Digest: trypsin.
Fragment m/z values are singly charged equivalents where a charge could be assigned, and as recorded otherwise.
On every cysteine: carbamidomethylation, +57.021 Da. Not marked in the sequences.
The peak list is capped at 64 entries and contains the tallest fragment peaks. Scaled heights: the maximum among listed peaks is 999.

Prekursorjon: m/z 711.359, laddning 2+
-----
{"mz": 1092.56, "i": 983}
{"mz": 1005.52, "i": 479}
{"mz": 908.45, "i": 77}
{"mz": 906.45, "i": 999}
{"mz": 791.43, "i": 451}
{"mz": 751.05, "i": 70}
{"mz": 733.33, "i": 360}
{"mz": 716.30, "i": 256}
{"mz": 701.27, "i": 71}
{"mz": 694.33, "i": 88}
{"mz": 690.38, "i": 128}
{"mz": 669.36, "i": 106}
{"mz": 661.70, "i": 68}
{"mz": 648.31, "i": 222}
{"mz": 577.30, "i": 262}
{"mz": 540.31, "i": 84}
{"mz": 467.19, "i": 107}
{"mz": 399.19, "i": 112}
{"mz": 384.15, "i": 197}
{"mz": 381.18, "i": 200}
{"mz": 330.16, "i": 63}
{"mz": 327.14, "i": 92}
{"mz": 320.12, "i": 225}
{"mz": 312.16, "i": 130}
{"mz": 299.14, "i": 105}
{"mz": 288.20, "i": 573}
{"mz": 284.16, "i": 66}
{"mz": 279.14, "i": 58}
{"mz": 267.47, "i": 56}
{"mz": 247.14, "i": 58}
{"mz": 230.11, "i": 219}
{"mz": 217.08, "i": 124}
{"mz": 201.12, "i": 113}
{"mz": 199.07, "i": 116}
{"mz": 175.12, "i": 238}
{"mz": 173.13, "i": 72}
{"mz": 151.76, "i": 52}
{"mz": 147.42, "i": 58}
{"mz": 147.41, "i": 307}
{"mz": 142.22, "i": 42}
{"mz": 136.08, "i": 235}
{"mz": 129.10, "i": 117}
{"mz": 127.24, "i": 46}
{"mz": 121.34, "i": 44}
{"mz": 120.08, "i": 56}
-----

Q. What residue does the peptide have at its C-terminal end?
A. Arginine [R].

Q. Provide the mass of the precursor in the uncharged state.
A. M = (m/z − 1.00728) × 2 = 1420.703 Da.

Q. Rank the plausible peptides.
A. ESISVDTISSDIR
Reliability: 0.99
Other candidates: nothing close

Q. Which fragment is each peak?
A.
m/z 173.13: internal SI-CO
m/z 175.12: y1
m/z 199.07: b2-H2O
m/z 201.12: internal SI
m/z 217.08: b2
m/z 288.20: y2
m/z 312.16: b3-H2O
m/z 399.19: b4-H2O
m/z 577.30: y5
m/z 690.38: y6
m/z 791.43: y7
m/z 906.45: y8
m/z 1005.52: y9
m/z 1092.56: y10

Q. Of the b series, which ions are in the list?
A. b2.

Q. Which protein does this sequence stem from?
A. Dolichyl-diphosphooligosaccharide--protein glycosyltransferase subunit 1 (LOC113496782, A0A7E5VU81, Trichoplusia ni), residues 28 to 40.